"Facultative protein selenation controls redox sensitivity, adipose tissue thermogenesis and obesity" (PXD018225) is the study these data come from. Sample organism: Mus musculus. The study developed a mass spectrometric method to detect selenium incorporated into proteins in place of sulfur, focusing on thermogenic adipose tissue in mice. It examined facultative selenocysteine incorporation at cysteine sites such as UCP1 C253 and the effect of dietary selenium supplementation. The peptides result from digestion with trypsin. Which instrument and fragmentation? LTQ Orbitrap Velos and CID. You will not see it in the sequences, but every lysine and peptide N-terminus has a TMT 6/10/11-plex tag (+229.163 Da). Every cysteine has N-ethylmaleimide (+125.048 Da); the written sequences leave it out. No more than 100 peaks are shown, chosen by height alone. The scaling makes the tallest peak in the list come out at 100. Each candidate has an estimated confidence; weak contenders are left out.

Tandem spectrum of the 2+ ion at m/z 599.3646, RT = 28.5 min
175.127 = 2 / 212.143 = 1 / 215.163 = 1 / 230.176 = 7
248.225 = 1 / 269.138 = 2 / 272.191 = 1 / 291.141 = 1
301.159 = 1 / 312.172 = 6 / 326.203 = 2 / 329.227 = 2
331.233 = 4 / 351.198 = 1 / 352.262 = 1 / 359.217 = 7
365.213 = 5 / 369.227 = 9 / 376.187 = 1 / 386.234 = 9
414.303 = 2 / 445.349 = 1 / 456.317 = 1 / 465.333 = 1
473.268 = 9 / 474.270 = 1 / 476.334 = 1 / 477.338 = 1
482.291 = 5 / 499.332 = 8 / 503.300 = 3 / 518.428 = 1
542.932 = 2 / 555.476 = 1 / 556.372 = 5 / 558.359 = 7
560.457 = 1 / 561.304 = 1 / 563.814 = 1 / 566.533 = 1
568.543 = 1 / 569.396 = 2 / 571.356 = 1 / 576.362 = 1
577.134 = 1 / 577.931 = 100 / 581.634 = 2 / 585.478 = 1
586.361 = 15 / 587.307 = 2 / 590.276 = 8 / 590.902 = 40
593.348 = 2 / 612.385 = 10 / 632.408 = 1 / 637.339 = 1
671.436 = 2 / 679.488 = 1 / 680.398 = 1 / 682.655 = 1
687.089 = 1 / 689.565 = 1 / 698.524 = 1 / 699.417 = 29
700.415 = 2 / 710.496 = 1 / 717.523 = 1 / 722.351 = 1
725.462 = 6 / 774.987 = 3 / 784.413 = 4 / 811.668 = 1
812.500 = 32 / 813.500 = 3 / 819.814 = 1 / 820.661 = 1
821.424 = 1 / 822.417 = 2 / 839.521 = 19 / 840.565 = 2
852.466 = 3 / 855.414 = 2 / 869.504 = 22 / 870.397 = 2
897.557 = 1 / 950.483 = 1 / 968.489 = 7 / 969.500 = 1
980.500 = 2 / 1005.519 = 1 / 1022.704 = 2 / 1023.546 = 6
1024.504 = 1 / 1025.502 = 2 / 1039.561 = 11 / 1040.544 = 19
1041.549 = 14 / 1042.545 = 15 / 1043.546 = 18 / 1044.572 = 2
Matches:
#1 ENILLGPGR	0.65
#2 ENIILGPGR	0.35
I/L variants: identical fragment masses.
Assignments (top candidate):
612.39	y6
725.46	y7
839.52	y8
359.22	b1
473.27	b2
586.36	b3
699.42	b4
812.50	b5
869.50	b6
312.17	y3-NH3
482.29	y5-NH3
558.36	a3
671.44	a4
474.27	b2 iso1
700.42	b4 iso1
813.50	b5 iso1